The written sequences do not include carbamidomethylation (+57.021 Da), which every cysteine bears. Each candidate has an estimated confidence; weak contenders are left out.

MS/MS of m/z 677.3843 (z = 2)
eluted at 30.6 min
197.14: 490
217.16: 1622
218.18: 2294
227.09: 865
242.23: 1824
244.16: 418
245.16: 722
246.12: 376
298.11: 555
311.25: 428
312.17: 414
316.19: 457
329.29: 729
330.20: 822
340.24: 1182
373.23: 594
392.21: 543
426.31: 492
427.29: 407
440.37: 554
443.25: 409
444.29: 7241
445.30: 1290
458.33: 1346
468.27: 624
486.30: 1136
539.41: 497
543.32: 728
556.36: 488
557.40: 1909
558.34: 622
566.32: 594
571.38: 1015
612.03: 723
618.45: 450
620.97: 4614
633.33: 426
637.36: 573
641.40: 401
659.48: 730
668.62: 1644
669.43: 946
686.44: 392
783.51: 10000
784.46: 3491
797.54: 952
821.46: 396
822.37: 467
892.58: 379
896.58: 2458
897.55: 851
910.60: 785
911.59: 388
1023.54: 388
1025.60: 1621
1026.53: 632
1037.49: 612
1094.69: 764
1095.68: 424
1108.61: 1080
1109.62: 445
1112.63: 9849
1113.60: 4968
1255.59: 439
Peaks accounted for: 218.18 [y2+]; 242.23 [b2+]; 311.25 [b3-H2O+]; 330.20 [y3-NH3+]; 426.31 [y4-H2O+]; 440.37 [b4-H2O+]; 444.29 [y4+]; 445.30 [y4+ iso1]; 458.33 [b4+]; 539.41 [y5-H2O+]; 543.32 [a5+]; 557.40 [y5+]; 558.34 [y5+ iso1]; 571.38 [b5+]; 620.97 [y11++]; 668.62 [parent-H2O++]; 686.44 [y6+]; 783.51 [y7+]; 784.46 [y7+ iso1]; 797.54 [b7+]; 892.58 [b8-H2O+]; 896.58 [y8+]; 897.55 [y8+ iso1]; 910.60 [b8+]; 911.59 [b8+ iso1]; 1025.60 [y9+]; 1026.53 [y9+ iso1]; 1094.69 [y10-H2O+]; 1108.61 [a10+]; 1112.63 [y10+]; 1113.60 [y10+ iso1]
Potential peptides: {"IKSELPELPEAK": "99%"}
Calculated mass: 1352.7551 Da | Matched intensity: 77% | Bond coverage: 9 of 11 | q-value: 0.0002 | Residues whose order the peaks leave open: P9-E10, A11-K12

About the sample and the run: Sample details: organism: enrichment culture (Acetobacterium wieringae and Comamonas sp.); material: cells; medium: H2/bicarbonate minimal medium; treatment: isoprene; time: 10 days. Digest: trypsin. Fragmentation was carried out by HCD, with Orbitrap Fusion Lumos as the instrument. Expect fragment mass errors of up to 0.5 m/z.